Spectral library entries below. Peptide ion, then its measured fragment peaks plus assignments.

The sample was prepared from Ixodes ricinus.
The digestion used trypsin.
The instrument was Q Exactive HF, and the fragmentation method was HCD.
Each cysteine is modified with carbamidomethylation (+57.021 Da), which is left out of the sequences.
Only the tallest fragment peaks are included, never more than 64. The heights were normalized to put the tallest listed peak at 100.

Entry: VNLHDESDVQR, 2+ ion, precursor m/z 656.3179
110.072 -- 35 (Imm-H)
145.067 -- 14
214.118 -- 27 (b2)
230.134 -- 100
307.281 -- 61
311.423 -- 14
400.110 -- 16
402.248 -- 19 (y3)
407.553 -- 21
456.297 -- 18
493.222 -- 59 (y8++)
552.947 -- 15
566.946 -- 16
714.488 -- 17
733.346 -- 23 (y6)
848.378 -- 69 (y7)
985.429 -- 32 (y8)
Confidence: 0.99

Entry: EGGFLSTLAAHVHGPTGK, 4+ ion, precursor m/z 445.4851
110.071 -- 19 (Imm-H)
116.071 -- 7
120.081 -- 100 (Imm-F)
129.103 -- 9 (y1-H2O)
141.066 -- 4
143.081 -- 9 (internal-AA)
147.113 -- 4 (y1)
149.046 -- 7
157.134 -- 4 (internal-LA-CO)
161.092 -- 9 (internal-ST-CO)
167.056 -- 17
169.061 -- 15 (b2-H2O)
171.077 -- 4 (internal-ST-H2O)
173.129 -- 4
177.102 -- 27 (internal-GF-CO)
185.128 -- 5 (internal-LA)
187.144 -- 17 (internal-TL-CO)
189.088 -- 7 (internal-ST)
204.135 -- 12 (y2)
205.097 -- 5 (internal-GF)
209.104 -- 6 (internal-AH)
209.140 -- 4 (internal-HV-CO)
215.139 -- 6 (internal-TL)
225.044 -- 7
229.879 -- 9
233.164 -- 5
237.135 -- 5 (internal-HV)
238.156 -- 4
262.121 -- 5 (internal-GGF)
266.151 -- 4
280.141 -- 13 (internal-AAH)
284.162 -- 9
307.250 -- 4
307.291 -- 5
341.020 -- 6
345.155 -- 36
348.195 -- 4 (y7++)
359.029 -- 95
363.165 -- 4 (a4)
373.151 -- 14 (b4-H2O)
379.208 -- 6 (internal-AAHV)
390.884 -- 4
391.161 -- 4 (b4)
402.235 -- 8 (y4)
414.225 -- 5
416.725 -- 21 (y8++)
419.895 -- 4
429.091 -- 7
441.244 -- 4 (y5-H2O)
452.243 -- 21 (y9++)
459.257 -- 30 (y5)
487.762 -- 39 (y10++)
516.270 -- 4
544.304 -- 25 (y11++)
545.295 -- 4
578.304 -- 4 (y6-H2O)
594.832 -- 9 (y12++)
596.316 -- 30 (y6)
611.818 -- 8
638.348 -- 10 (y13++)
695.385 -- 15 (y7)
832.439 -- 10 (y8)
903.482 -- 6 (y9)
974.518 -- 6 (y10)
Confidence: 0.99

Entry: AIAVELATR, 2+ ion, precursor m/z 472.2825
104.871 -- 10
120.081 -- 10
129.102 -- 13
130.086 -- 10
136.076 -- 15
141.837 -- 9
143.118 -- 13 (internal-AV-CO)
157.134 -- 82 (a2)
165.046 -- 9
171.113 -- 12 (internal-AV)
175.119 -- 16 (y1)
183.113 -- 11
185.129 -- 49 (b2)
195.112 -- 12
230.167 -- 53
230.195 -- 32
256.166 -- 14 (b3)
307.278 -- 38
363.194 -- 12
437.136 -- 11
460.284 -- 21 (y4)
572.457 -- 12
589.330 -- 41 (y5)
688.393 -- 30 (y6)
754.213 -- 12
759.435 -- 100 (y7)
Confidence: 0.99